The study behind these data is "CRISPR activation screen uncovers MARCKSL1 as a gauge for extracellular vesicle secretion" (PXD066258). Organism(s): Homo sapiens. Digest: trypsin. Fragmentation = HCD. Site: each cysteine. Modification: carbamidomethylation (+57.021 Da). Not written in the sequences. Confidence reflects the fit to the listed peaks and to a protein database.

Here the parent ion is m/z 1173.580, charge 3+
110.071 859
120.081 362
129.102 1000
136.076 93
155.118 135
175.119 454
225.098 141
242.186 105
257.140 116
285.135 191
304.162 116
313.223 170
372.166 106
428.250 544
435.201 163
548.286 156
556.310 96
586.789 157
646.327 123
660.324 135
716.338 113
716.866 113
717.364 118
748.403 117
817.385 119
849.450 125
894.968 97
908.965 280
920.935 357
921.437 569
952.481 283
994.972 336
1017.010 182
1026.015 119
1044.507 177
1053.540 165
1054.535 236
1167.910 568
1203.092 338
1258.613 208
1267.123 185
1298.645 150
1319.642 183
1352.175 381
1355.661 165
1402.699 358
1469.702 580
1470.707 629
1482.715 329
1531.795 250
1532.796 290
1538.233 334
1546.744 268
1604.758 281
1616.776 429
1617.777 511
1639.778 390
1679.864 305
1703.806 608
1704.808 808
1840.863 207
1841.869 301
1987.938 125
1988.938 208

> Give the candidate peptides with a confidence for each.
1. KLADQCTGLQGFLVFHSFGGGTGSGFTSLLMER	99%

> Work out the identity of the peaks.
110.071 imm(H), 1704.808 y17+ isotope, 1470.707 y15+ isotope, 1703.806 y17+, 1469.702 y15+, 921.437 y18++ isotope, 1167.910 prec-NH3+++, 428.250 b4+, 1617.777 y16+ isotope, 175.119 y1+, 1616.776 y16+, 120.081 imm(F), 920.935 y18++, 1841.869 y18+ isotope, 1532.796 b14+ isotope, 1531.795 b14+, 1988.938 y19+ isotope, 1840.863 y18+, 285.135 FH internal, 1319.642 b12+, 1017.010 b18-NH3++, 313.223 b3+, 1355.661 y13+, 1053.540 y9+, 435.201 y3+, 586.789 b11++, 548.286 y4+, 1298.645 y12+, 225.098 HS internal, 660.324 b12++, 849.450 y7+, 1987.938 y19+, 817.385 b7+, 717.364 b13++ isotope, 748.403 y6+, 304.162 y2+, 257.140 FH-CO internal, 716.866 b13++, 716.338 b6+, 372.166 FHS internal, 242.186 b2+, 556.310 b5+

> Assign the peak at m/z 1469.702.
Identity of m/z 1469.702: y15+ - the last 15 residues (GGGTGSGFTSLLMER), charge 1+.

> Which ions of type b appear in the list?
b2, b3, b4, b5, b6, b7, b11, b12, b13 and b14.

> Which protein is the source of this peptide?
Tubulin alpha-1A chain (TUBA1A, Q71U36), residues 124 to 156; number of other genes with the same peptide: 2.

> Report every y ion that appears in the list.
y1, y2, y3, y4, y6, y7, y9, y12, y13, y15, y16, y17, y18 and y19.